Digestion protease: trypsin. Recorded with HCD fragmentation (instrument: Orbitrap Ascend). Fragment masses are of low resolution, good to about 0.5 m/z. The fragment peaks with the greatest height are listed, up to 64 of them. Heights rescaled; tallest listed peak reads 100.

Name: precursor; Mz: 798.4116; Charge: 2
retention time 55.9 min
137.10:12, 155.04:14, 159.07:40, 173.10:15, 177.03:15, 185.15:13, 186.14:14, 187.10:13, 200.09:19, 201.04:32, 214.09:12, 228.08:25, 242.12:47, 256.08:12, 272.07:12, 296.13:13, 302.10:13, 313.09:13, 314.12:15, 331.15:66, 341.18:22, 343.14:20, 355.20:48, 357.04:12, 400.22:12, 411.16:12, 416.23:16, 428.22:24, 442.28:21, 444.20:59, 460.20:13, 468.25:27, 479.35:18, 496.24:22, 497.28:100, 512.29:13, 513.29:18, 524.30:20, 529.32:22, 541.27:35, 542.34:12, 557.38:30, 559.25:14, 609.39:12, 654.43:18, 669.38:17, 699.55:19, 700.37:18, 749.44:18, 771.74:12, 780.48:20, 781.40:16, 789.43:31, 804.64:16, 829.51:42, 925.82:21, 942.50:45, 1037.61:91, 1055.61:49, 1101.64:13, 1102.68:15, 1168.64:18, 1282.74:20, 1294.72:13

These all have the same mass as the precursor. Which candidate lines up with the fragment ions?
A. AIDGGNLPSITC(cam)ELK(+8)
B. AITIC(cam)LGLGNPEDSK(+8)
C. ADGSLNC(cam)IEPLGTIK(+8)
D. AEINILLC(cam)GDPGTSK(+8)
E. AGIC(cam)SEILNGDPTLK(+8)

D, i.e. AEINILLC(cam)GDPGTSK(+8).

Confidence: 99%
Annotated peaks: 155.04 [y1]; 242.12 [y2]; 343.14 [y3]; 400.22 [y4]; 497.28 [y5]; 669.38 [y7]; 829.51 [y8]; 942.50 [y9]; 1055.61 [y10]; 1168.64 [y11]; 1282.74 [y12]; 201.04 [b2]; 314.12 [b3]; 428.22 [b4]; 541.27 [b5]; 654.43 [b6]; 137.10 [y1-H2O]; 479.35 [y5-H2O]; 296.13 [b3-H2O]; 411.16 [b4-NH3]; 524.30 [b5-NH3]; 749.44 [b7-H2O]; 173.10 [a2]; 513.29 [a5]; 789.43 [precursor-H2O++]; 542.34 [b5 13C]